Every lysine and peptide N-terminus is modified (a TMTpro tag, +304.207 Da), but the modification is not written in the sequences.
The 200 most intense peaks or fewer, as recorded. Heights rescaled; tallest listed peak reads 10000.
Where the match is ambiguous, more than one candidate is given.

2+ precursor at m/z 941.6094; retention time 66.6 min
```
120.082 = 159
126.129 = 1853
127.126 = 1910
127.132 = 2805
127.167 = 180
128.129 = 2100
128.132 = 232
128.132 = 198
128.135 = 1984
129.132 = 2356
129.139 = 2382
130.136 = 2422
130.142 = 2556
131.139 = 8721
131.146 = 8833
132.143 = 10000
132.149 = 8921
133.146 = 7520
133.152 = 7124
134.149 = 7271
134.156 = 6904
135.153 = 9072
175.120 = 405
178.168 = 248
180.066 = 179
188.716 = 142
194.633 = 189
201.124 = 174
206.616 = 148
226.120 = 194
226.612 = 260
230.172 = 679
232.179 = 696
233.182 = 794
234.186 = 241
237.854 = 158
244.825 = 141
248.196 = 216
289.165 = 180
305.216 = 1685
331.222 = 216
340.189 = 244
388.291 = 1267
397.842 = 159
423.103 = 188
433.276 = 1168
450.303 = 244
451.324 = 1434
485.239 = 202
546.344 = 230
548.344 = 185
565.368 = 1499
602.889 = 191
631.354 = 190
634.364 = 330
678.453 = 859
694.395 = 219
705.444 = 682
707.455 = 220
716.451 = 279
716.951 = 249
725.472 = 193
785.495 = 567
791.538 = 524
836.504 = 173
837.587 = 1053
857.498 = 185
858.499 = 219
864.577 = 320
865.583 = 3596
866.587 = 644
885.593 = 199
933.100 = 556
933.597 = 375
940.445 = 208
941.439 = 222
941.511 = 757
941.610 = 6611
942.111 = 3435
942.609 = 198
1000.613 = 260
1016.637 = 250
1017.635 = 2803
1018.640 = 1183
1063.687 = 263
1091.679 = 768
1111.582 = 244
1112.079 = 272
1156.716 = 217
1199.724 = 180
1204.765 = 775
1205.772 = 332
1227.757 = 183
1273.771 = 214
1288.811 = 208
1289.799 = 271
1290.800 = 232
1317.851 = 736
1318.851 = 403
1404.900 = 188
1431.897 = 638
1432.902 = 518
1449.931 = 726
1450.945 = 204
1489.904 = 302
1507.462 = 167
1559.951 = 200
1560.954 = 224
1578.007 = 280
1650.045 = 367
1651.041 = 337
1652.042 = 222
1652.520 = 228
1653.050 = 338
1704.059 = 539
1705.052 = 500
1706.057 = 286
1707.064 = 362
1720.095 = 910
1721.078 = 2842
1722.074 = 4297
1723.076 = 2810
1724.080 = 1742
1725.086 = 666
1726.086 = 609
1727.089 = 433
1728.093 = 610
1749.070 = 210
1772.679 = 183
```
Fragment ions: y1 +K at 451.324, y2 +N at 565.368, y3 +L at 678.453, y4 +L at 791.538, y6 +PE at 1017.635, y7 +K at 1449.931, y7++ at 725.472, b1 +Q at 433.276, b2 +K at 865.583, b4 +PE at 1091.679, b4++ at 546.344, b5 +L at 1204.765, b5++ at 602.889, b6 +L at 1317.851, b7 +N at 1431.897, b7++ at 716.451, y2-NH3 at 548.344, y6-NH3 at 1000.613, a2 at 837.587, a4 at 1063.687, prec-NH3++ at 933.100, prec++ at 941.610, internal-PEL at 340.189, intact tag at 305.216, reporter ion at 126.129, reporter ion at 127.126, reporter ion at 127.132, reporter ion at 128.129, reporter ion at 128.132, reporter ion at 128.132, reporter ion at 128.135, reporter ion at 129.132, reporter ion at 129.139, reporter ion at 130.136, reporter ion at 130.142, reporter ion at 131.139, reporter ion at 131.146, reporter ion at 132.143, reporter ion at 132.149, reporter ion at 133.146, reporter ion at 133.152, reporter ion at 134.149, reporter ion at 134.156, reporter ion at 135.153, b7++ isotope at 716.951, b2 isotope at 866.587, prec-NH3++ isotope at 933.597, prec++ isotope at 942.111, prec++ 2nd isotope at 942.609, y6 isotope at 1018.640, b5 isotope at 1205.772, b6 isotope at 1318.851, b7 isotope at 1432.902, y7 isotope at 1450.945
Matches:
* QKPELLNK: 0.98
Mods: only the fixed ones
Molecular formula: C67[13C]21H151N15[15N]6O22
Calculated monoisotopic mass: 1881.1869 Da
Mass error: +9.2 ppm
Cleavages seen: 6 of 7
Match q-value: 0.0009
Precursor neutral mass: 1881.204 Da

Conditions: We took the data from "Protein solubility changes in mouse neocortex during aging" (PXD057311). The sample was prepared from Mus musculus. Conditions of this sample: run type: fraction series; material: neocortex; fraction: basic pH fraction 20. Digest: trypsin. Instrument = Orbitrap Exploris 480; fragmentation = HCD.